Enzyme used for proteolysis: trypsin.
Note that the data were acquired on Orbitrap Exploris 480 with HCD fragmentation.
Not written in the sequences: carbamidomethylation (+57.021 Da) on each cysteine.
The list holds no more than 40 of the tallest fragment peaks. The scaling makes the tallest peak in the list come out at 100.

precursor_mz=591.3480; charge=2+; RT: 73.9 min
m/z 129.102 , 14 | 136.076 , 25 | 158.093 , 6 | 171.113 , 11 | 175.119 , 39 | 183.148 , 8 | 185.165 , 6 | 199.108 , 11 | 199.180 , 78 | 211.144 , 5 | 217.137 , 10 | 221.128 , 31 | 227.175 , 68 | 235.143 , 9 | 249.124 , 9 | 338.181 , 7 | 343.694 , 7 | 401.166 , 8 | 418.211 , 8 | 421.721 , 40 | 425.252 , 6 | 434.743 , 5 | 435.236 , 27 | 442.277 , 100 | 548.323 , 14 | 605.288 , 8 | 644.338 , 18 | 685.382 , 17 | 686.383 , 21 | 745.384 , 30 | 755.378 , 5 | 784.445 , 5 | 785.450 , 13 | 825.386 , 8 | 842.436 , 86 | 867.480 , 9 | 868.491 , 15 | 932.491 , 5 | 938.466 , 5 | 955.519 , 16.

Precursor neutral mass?
1180.681 Da [(m/z − 1.00728) × 2].

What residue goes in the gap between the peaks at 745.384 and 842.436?
They sit 97.052 apart, and that matches proline (P) (residue mass 97.053).

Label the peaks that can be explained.
175.119 y1+
442.277 y4+
644.338 y6+
745.384 y7+
842.436 y8+
421.721 y8++
955.519 y9+
227.175 b2+
158.093 y1-NH3+
425.252 y4-NH3+
199.180 a2+
171.113 AV internal
183.148 LP-CO internal
199.108 PT internal
211.144 LP internal
401.166 PTSD internal

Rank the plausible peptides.
LILPTSDPAVR
P(correct): 0.99